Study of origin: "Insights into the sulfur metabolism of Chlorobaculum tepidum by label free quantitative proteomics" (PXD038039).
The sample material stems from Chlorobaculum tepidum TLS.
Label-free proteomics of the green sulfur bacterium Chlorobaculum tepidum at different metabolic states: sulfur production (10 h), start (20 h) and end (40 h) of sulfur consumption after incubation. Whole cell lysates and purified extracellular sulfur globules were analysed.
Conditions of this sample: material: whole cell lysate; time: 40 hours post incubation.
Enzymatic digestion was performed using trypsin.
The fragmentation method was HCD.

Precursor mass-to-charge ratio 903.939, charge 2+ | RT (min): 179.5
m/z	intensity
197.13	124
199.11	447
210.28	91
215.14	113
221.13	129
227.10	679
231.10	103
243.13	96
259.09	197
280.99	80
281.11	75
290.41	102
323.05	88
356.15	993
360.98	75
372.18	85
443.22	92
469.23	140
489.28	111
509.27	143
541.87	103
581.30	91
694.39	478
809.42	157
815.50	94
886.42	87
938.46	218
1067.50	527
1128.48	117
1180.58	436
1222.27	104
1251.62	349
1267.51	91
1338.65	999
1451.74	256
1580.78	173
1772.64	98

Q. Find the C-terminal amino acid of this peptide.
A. The residue is arginine (R).

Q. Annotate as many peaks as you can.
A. 581.30 = y5; 694.39 = y6 +L; 809.42 = y7 +D; 938.46 = y8 +E; 1067.50 = y9 +E; 1180.58 = y10 +L; 1251.62 = y11 +A; 1338.65 = y12 +S; 1451.74 = y13 +I; 1580.78 = y14 +E; 227.10 = b2 +PE; 356.15 = b3 +E; 469.23 = b4 +I; 199.11 = a2; 215.14 = int. EI-CO; 231.10 = int. EE-CO; 243.13 = int. EI; 259.09 = int. EE; 372.18 = int. EEI; 443.22 = int. ALEE

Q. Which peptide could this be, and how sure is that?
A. PEEISALEEDLAFTSR [0.99]

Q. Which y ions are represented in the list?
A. y5, y6, y7, y8, y9, y10, y11, y12, y13 and y14.